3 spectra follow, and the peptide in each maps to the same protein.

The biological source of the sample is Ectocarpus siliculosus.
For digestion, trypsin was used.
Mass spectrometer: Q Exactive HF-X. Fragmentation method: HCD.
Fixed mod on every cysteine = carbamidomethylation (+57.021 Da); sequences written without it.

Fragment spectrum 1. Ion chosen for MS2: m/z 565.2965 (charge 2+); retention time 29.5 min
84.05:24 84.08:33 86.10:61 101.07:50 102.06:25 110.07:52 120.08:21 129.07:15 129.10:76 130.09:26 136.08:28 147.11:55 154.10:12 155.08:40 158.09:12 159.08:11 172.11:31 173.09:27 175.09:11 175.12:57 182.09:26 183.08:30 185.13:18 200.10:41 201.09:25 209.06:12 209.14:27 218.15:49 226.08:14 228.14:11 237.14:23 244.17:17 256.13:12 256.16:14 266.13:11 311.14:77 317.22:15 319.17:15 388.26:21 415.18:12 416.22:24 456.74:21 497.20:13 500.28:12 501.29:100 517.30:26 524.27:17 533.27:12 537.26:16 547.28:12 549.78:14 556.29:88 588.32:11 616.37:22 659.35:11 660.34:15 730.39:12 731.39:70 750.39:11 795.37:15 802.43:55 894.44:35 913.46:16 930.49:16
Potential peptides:
1) QAQADVEAVAK	0.99
Marked peaks:
- imm. E-H2O, 84.05
- imm. K-NH3, 84.08
- a1, 101.07
- imm. E, 102.06
- y1-H2O, 129.10
- y1-NH3, 130.09
- y1, 147.11
- a2, 172.11
- EA-CO internal, 173.09
- b2-H2O, 182.09
- b2-NH3, 183.08
- b2, 200.10
- EA internal, 201.09
- y2, 218.15
- b3-NH3, 311.14
- y3, 317.22
- y4, 388.26
- ADVE internal, 415.18
- y9-H2O²⁺, 456.74
- b5-NH3, 497.20
- y5, 517.30
- parent-H2O²⁺, 556.29
- y6, 616.37
- y7, 731.39
- b8-H2O, 795.37
- y8, 802.43
- b9-H2O, 894.44
- y9-NH3, 913.46
- y9, 930.49

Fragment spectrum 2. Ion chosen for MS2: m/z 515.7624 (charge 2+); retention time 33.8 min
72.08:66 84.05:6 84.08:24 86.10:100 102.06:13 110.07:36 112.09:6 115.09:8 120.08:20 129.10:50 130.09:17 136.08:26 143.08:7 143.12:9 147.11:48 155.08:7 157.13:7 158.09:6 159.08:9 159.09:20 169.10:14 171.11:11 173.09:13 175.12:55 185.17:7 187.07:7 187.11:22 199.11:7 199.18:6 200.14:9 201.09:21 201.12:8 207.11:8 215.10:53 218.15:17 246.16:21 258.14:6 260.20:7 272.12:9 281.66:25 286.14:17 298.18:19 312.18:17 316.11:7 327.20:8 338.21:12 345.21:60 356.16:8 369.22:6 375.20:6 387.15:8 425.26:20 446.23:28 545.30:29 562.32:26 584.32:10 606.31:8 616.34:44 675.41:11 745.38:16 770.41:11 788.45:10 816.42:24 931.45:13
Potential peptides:
1) VDAEAVAEAR	0.99
Marked peaks:
- imm. V, 72.08
- imm. E-H2O, 84.05
- imm. E, 102.06
- imm. R-NH3, 112.09
- y1-NH3, 158.09
- y1, 175.12
- a2, 187.11
- b2, 215.10
- y2, 246.16
- a3, 258.14
- AEA internal, 272.12
- b3, 286.14
- DAE internal, 316.11
- y3, 375.20
- y4, 446.23
- y5, 545.30
- y6, 616.34
- y7, 745.38
- y8, 816.42
- y9, 931.45

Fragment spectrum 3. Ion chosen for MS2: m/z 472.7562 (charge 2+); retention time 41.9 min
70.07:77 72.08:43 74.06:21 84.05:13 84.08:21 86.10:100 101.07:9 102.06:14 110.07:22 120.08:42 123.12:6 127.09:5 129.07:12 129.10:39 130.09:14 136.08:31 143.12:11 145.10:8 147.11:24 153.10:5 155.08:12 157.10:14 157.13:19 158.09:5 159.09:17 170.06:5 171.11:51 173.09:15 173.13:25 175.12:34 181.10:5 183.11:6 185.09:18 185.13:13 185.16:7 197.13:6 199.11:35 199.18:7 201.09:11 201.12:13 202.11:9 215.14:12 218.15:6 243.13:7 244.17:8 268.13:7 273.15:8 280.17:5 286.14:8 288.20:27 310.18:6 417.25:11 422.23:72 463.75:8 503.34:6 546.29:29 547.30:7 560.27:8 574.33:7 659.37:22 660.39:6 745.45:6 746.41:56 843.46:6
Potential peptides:
1) TPSLEEIR	0.99
Marked peaks:
- imm. P, 70.07
- a1, 74.06
- imm. E-H2O, 84.05
- imm. L/I, 86.10
- imm. E, 102.06
- PS-CO internal, 157.10
- y1-NH3, 158.09
- a2, 171.11
- SL-CO internal, 173.13
- y1, 175.12
- b2-H2O, 181.10
- SL-H2O internal, 183.11
- PS internal, 185.09
- b2, 199.11
- SL internal, 201.12
- LE-CO internal, 215.14
- LE internal, 243.13
- b3-H2O, 268.13
- b3, 286.14
- y2, 288.20
- y3, 417.25
- y7²⁺, 422.23
- parent-H2O²⁺, 463.75
- y4, 546.29
- y5, 659.37
- y6, 746.41
- y7, 843.46

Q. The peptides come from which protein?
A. Uncharacterized protein (Esi_0016_0182, D7FLN9).

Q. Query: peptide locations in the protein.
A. VDAEAVAEAR (74-83), QAQADVEAVAK (87-97), TPSLEEIR (186-193).

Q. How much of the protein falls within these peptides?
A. 29 out of 621 residues (5%).